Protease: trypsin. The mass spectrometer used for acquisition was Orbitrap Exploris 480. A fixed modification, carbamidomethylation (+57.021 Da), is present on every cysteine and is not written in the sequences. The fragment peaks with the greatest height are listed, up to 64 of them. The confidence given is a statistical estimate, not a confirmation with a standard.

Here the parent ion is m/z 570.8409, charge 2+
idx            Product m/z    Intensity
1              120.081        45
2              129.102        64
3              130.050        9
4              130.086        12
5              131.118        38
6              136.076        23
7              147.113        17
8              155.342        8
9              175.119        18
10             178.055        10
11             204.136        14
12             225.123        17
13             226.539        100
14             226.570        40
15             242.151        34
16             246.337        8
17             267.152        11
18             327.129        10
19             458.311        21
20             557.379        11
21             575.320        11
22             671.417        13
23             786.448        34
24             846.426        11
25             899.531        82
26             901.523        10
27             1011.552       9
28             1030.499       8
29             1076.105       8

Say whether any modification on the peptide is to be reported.
No reportable modification.

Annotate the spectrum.
175.119  y1
458.311  y4
557.379  y5
671.417  y6
786.448  y7
899.531  y8
242.151  b2
225.123  b2-NH3

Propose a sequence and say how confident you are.
LQLDNVALVR
Conf.: secure
Lower-ranked matches: none found

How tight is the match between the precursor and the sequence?
By calculation the m/z is 570.8404, which means an error of +0.9 ppm.

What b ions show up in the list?
b2.

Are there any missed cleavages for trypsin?
No site was missed.